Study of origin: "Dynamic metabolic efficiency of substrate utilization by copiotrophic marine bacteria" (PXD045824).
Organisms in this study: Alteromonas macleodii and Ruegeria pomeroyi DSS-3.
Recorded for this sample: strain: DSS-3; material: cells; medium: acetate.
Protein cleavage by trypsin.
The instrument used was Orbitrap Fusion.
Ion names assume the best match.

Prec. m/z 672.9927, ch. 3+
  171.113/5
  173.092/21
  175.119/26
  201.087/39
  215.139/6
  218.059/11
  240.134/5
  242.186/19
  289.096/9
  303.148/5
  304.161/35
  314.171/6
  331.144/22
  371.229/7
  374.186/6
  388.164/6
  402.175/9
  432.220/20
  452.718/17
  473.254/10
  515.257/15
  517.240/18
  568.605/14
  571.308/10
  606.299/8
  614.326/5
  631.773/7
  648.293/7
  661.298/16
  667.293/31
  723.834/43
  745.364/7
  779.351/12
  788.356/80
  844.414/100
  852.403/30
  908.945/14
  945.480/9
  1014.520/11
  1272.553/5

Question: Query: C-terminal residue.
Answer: R = arginine.

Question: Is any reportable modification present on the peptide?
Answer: No modification to report.

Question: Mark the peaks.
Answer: 173.092 [a2], 175.119 [y1], 201.087 [b2], 242.186 [internal LK], 304.161 [y2], 314.171 [b3], 371.229 [internal ELK], 452.718 [y7 2+], 517.240 [y8 2+], 568.605 [y14 3+], 571.308 [b5], 606.299 [y15 3+], 631.773 [y10 2+], 661.298 [y5], 667.293 [y11 2+], 723.834 [y12 2+], 779.351 [y13-H2O 2+], 788.356 [y13 2+], 852.403 [y14 2+], 908.945 [y15 2+]

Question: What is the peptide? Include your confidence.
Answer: AELKEIANDESRPMEER, 99%